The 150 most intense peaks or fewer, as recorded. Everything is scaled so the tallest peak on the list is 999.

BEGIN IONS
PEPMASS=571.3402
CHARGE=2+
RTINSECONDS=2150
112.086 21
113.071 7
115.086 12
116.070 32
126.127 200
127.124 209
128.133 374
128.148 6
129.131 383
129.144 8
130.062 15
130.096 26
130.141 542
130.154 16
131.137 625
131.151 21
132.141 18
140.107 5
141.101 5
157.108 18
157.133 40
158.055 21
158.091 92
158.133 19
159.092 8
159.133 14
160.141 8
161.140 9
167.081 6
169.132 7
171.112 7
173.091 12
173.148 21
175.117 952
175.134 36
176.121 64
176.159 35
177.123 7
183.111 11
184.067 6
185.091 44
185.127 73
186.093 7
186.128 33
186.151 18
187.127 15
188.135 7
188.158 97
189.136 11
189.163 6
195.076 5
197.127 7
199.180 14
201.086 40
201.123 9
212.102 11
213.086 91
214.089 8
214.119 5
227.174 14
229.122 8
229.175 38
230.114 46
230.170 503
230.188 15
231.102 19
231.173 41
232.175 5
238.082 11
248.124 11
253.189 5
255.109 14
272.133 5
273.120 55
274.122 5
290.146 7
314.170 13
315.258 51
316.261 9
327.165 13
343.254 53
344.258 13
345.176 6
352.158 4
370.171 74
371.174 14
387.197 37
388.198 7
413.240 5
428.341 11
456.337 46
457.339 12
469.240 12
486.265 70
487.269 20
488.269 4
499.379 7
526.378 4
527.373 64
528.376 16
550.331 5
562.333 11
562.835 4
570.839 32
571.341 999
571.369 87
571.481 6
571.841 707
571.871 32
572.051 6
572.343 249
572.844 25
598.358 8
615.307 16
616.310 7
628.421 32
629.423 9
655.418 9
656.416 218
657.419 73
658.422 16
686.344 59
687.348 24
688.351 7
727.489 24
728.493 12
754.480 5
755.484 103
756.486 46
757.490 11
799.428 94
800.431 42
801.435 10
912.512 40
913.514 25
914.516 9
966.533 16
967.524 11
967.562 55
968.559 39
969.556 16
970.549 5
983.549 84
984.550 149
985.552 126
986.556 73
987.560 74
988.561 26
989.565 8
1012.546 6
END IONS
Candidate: (tmt)-LLAEVPDR (99%)
Elemental formula: C48[13C]4H89N12[15N]O15; Precursor mass error: -4.1 ppm; Explained intensity: 83%; Backbone bonds with an ion: 7 of 7; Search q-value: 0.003; Neutral mass: 1140.666 Da; Specificity: one end was not made by the enzyme
Marked peaks:
immonium R-NH3: 112.086
reporter ion: 126.127
reporter ion: 127.124
reporter ion: 128.133
reporter ion: 129.131
reporter ion: 129.144
reporter ion: 130.141
reporter ion: 131.137
reporter ion: 131.151
reporter ion M+1: 132.141
y1-H2O+: 157.108
internal LA-CO: 157.133
y1-NH3+: 158.091
internal VP-CO: 169.132
internal AE-CO: 173.091
y1+: 175.117
y1+ M+1: 176.121
y1+ M+2: 177.123
internal PD-CO: 185.091
internal LA: 185.127
internal PD-CO M+1: 186.093
internal VP: 197.127
internal AE: 201.086
internal PD: 213.086
internal PD M+1: 214.089
intact tag: 230.170
intact tag M+1: 231.173
intact tag M+2: 232.175
y2-H2O+: 272.133
y2-NH3+: 273.120
y2-NH3+ M+1: 274.122
y2+: 290.146
internal LAE: 314.170
a1+: 315.258
a1+ M+1: 316.261
b1+: 343.254
b1+ M+1: 344.258
y3-NH3+: 370.171
y3-NH3+ M+1: 371.174
y3+: 387.197
y3+ M+1: 388.198
internal LAEV: 413.240
a2+: 428.341
b2+: 456.337
b2+ M+1: 457.339
y4-NH3+: 469.240
y4+: 486.265
y4+ M+1: 487.269
y4+ M+2: 488.269
a3+: 499.379
b3+: 527.373
b3+ M+1: 528.376
p-H2O++: 562.333
p-H2O++ M+1: 562.835
p++: 571.341
p++ M+1: 571.841
p++ M+2: 572.343
p++ M+3: 572.844
y5+: 615.307
y5+ M+1: 616.310
a4+: 628.421
a4+ M+1: 629.423
b4+: 656.416
b4+ M+1: 657.419
b4+ M+2: 658.422
y6+: 686.344
y6+ M+1: 687.348
y6+ M+2: 688.351
a5+: 727.489
a5+ M+1: 728.493
b5+: 755.484
b5+ M+1: 756.486
b5+ M+2: 757.490
y7+: 799.428
y7+ M+1: 800.431
y7+ M+2: 801.435
b7+: 967.562
b7+ M+1: 968.559
b7+ M+2: 969.556

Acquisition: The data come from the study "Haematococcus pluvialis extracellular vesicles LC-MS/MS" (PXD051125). Conditions of this sample: organism: Haematococcus pluvialis; material: extracellular vesicles from culture medium; treatment: high light (350 µmol/m2/s) and sodium acetate (45 mM) stress; extract: exosome protein extraction kit, tryptic peptides; method: TMT labelling, HPLC fractionation, LC-MS/MS. enzyme=trypsin.